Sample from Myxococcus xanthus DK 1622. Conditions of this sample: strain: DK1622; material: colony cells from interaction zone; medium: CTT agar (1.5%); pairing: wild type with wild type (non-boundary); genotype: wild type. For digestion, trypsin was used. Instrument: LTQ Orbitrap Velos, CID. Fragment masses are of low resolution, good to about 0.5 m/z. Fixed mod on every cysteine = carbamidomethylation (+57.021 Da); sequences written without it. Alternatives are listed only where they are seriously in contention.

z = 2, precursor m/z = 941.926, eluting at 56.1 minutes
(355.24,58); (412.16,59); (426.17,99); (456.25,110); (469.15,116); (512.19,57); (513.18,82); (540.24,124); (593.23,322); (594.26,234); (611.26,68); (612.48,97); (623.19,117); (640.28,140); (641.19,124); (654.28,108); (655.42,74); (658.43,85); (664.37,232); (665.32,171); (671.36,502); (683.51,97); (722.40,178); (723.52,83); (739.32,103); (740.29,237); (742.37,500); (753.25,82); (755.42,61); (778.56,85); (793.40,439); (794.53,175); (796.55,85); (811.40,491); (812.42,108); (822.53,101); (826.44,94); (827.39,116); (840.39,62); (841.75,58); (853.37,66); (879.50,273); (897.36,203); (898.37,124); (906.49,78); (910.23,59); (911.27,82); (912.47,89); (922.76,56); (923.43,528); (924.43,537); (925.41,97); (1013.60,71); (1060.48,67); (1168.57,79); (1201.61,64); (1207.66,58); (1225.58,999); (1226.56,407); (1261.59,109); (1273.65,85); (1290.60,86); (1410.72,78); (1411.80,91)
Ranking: {"QTQDGQPDTTFAPEGYK": "very high"}
PTMs: none
Chemical formula: C81H119N21O31
Calculated monoisotopic mass: 1881.8381 Da
Intensity explained: 42%
Backbone bonds with an ion: 9 of 16
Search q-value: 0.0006
Protein: Conserved domain protein (MXAN_5024, Q1D2E4)
Protein's organism: Myxococcus xanthus
Neutral mass: 1881.837 Da
Cleavage: one end was not made by the enzyme
Order not fixed by the main ion series: Q1-T2, Q3-D4, G5-Q6, P13-K17
Peaks accounted for: 456.25 (b4-NH3), 512.19 (b5-H2O), 513.18 (b5-NH3), 593.23 (y5), 640.28 (b6-H2O), 658.43 (b6), 664.37 (y6), 755.42 (b7), 793.40 (y7-H2O), 794.53 (y7-H2O 13C), 811.40 (y7), 812.42 (y7 13C), 827.39 (y15^2+), 853.37 (b8-NH3), 912.47 (y8), 1013.60 (y9), 1201.61 (b11-H2O), 1207.66 (y11-H2O), 1225.58 (y11), 1226.56 (y11 13C), 1273.65 (b12-NH3), 1290.60 (b12), 1410.72 (y13)